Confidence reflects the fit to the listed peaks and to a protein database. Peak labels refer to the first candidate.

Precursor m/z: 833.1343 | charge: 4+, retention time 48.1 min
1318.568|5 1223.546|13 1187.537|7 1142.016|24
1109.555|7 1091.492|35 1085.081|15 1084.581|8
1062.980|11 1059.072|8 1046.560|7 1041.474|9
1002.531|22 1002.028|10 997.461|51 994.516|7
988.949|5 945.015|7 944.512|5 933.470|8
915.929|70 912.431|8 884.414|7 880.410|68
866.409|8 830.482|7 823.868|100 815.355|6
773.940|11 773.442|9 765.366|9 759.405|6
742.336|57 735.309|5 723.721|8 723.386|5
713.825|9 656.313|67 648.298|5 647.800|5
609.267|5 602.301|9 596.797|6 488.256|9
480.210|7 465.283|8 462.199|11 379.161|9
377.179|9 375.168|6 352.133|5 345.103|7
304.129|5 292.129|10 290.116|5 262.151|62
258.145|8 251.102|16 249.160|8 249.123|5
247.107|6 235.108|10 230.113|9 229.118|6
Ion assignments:
823.868 → y_13++
915.929 → y_15++
880.410 → y_14++
656.313 → y_10++
742.336 → y_12++
997.461 → y_16++
1091.492 → y_18++
1142.016 → y_19++
251.102 → b_2+
1223.546 → y_20++
1062.980 → y_17++
462.199 → b_4-H2O+
235.108 → int. FS
292.129 → int. YQ
488.256 → y_4+
765.366 → y_6+
602.301 → y_5+
713.825 → y_11++
230.113 → int. QT
379.161 → b_3+
1041.474 → y_8+
377.179 → int. QTF
258.145 → int. SGL
866.409 → b_8-H2O+
912.431 → y_7+
1187.537 → b_11-H2O+
884.414 → b_8+
480.210 → b_4+
815.355 → y_13-NH3++
290.116 → int. TGM
648.298 → y_10-NH3++ M+1
249.123 → int. TF
988.949 → y_16-NH3++
352.133 → int. GMY
609.267 → b_5-H2O+
1318.568 → b_12-H2O+
647.800 → y_10-NH3++
Possible sequences:
#1 SYQTFSGLYTGMYAIYGDNREFYNGQQR | 99%
Modifications: none
Formula: C149H209N39O47S
Monoisotopic mass: 3328.4884 Da
Precursor mass error: +5.9 ppm
Bond coverage: 19 of 27
Neutral mass: 3328.508 Da

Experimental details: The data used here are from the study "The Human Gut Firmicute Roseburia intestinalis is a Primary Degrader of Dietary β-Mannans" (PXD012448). The sample derives from Roseburia intestinalis L1-82. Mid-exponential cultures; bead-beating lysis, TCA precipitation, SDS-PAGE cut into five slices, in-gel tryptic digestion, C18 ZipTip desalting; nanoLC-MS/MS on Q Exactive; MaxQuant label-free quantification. Sample details: strain: L1-82; genome: PRJNA30005; medium: YCFA with 0.5% glucose; time: mid-exponential phase. Digested with trypsin. Instrument used: Q Exactive. Fragmentation used: HCD.